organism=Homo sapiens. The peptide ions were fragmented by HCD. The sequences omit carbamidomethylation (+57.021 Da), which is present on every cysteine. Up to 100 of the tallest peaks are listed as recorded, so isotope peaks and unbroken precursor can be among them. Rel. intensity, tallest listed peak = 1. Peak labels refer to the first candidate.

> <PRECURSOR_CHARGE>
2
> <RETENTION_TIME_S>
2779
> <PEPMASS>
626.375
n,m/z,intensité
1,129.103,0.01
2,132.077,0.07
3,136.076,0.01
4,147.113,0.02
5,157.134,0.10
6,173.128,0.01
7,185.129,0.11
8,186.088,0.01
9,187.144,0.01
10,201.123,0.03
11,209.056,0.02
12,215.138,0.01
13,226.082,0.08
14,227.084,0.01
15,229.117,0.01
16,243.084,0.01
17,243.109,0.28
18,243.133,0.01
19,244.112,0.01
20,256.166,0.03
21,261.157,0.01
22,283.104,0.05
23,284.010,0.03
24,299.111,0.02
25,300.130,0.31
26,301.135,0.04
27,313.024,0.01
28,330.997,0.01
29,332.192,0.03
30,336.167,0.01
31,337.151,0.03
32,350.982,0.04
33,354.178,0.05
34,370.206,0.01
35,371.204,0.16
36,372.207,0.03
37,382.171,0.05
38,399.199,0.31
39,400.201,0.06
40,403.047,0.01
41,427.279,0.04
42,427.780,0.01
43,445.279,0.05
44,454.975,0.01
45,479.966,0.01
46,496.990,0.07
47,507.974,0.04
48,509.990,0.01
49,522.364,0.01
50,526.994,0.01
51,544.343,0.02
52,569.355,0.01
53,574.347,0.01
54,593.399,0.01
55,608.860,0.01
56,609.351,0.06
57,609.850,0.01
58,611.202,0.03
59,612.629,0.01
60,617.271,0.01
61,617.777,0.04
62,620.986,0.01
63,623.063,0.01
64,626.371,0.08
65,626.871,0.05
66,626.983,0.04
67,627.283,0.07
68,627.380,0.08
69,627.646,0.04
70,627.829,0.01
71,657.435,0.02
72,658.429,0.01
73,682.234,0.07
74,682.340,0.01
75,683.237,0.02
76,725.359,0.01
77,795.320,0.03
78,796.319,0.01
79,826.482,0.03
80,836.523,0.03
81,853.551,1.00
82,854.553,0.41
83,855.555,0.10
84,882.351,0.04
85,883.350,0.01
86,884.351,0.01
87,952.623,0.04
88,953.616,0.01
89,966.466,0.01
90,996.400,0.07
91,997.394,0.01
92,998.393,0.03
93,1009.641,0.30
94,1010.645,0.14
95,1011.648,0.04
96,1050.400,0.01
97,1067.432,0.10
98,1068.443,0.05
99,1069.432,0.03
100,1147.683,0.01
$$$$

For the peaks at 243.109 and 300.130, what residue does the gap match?
The gap is 57.021, which matches glycine (G), residue mass 57.021.

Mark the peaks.
- 853.551: y8
- 854.553: y8 isotope
- 300.130: b3
- 399.199: b4
- 1009.641: y10
- 243.109: b2
- 371.204: a4
- 1010.645: y10 isotope
- 185.129: internal LA
- 855.555: y8 2nd isotope
- 157.134: internal LA-CO
- 626.371: precursor++
- 226.082: b2-NH3
- 400.201: b4 isotope
- 445.279: y4
- 382.171: b4-NH3
- 626.871: precursor++ isotope
- 283.104: b3-NH3
- 301.135: b3 isotope
- 1011.648: y10 2nd isotope
- 427.279: y8++
- 952.623: y9
- 332.192: y3
- 372.207: a4 isotope
- 836.523: y8-NH3
- 544.343: y5
- 657.435: y6
- 147.113: y1
- 244.112: b2 isotope
- 129.103: y1-H2O
- 593.399: internal PVLVLA
- 569.355: y11++
- 186.088: internal QG
- 427.780: y8++ isotope
- 522.364: internal PVLVL
- 227.084: b2-NH3 isotope
- 261.157: y2

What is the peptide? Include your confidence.
NQGVPVLVLANK
Certainty: 99%
Not ruled out: n/a

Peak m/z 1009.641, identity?
The peak at m/z 1009.641 comes from y10, that is, the last 10 residues (GVPVLVLANK), charge 1+.